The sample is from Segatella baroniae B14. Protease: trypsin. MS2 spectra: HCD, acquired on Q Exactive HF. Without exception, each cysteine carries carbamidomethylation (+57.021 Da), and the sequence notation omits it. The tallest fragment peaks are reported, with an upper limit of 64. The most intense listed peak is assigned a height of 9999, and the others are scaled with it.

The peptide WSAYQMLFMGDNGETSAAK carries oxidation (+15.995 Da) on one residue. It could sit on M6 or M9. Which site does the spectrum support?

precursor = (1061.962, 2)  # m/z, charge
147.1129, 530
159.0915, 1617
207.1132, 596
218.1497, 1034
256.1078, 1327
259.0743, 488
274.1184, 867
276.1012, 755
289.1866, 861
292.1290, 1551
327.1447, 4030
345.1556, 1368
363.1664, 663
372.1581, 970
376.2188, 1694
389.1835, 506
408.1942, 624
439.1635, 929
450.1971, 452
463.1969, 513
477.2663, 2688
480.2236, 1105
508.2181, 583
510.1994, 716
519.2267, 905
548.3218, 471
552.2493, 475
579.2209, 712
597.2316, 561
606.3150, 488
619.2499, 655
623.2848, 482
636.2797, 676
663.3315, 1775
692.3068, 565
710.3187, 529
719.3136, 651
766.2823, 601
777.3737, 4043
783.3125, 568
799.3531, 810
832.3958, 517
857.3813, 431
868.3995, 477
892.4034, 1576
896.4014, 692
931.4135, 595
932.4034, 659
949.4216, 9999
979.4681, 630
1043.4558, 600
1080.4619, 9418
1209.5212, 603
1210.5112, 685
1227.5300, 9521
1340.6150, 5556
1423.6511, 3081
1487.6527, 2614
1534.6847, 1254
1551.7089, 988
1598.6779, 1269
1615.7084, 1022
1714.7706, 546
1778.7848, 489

Supporting ion data: y11 at 1080.4619, y12 at 1227.5300 and y13 at 1340.6150. Fit: M6, not M9. The modification is located at M6, i.e. WSAYQM(ox)LFMGDNGETSAAK.

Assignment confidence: almost certain, 99%
Peak identities: y1 +K = 147.11 | y2 +A = 218.15 | y3 +A = 289.19 | y4 +S = 376.22 | y5 +T = 477.27 | y6 +E = 606.32 | y7 +G = 663.33 | y8 +N = 777.37 | y9 +D = 892.40 | y10 +G = 949.42 | y11 +M = 1080.46 | y12 +F = 1227.53 | y13 +L = 1340.62 | y14 +M(ox) = 1487.65 | y15 +Q = 1615.71 | y16 +Y = 1778.78 | b2 +WS = 274.12 | b3 +A = 345.16 | b4 +Y = 508.22 | b5 +Q = 636.28 | b6 +M(ox) = 783.31 | b7 +L = 896.40 | b8 +F = 1043.46 | y10-18 = 931.41 | y10-17 = 932.40 | y12-18 = 1209.52 | y12-17 = 1210.51 | y14-64 = 1423.65 | y15-64 = 1551.71 | y15-17 = 1598.68 | y15-18^2 = 799.35 | y16-64 = 1714.77 | b2-18 = 256.11 | b3-18 = 327.14 | b5-17 = 619.25 | b6-64 = 719.31 | b6-17 = 766.28 | b7-64 = 832.40 | b8-64 = 979.47 | a4 = 480.22 | a7 = 868.40 | int. QM(ox) = 276.10 | int. YQ = 292.13 | int. AYQ = 363.17 | int. QM(ox)L = 389.18 | int. M(ox)LF = 408.19 | int. YQM(ox) = 439.16 | int. SAYQ = 450.20 | int. AYQM(ox) = 510.20 | int. YQM(ox)L = 552.25 | Imm-W = 159.09